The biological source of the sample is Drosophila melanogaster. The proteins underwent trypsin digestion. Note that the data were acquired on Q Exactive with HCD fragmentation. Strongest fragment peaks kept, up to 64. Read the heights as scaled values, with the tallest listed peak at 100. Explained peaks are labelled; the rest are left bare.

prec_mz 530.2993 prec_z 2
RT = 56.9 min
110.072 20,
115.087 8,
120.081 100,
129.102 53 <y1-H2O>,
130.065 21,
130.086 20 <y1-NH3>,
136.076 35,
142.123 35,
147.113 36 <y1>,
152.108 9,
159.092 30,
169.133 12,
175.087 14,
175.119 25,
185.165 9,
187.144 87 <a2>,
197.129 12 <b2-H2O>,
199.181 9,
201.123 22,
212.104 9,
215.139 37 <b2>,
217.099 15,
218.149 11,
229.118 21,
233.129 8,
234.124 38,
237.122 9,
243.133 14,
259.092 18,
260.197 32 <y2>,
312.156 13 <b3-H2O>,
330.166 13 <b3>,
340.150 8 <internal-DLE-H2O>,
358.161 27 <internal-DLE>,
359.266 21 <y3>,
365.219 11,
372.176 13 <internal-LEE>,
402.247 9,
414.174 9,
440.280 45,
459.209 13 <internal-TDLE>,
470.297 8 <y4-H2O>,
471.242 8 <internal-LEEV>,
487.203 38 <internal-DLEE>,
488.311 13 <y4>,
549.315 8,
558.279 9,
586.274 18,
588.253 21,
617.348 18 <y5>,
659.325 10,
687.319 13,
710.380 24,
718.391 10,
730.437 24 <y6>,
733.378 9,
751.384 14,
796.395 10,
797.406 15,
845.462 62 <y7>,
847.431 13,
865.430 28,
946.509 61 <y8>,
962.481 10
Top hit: ITDLEEVLK 0.99
Precursor mass error: -1.8 ppm; Intensity explained: 44%; Bonds covered: 8 of 8; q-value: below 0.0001; Protein match: Kinesin-like kinetochore motor protein CENP-meta (cmet, Q9NCG0); Neutral mass: 1058.584 Da; Residues the ladder does not order: none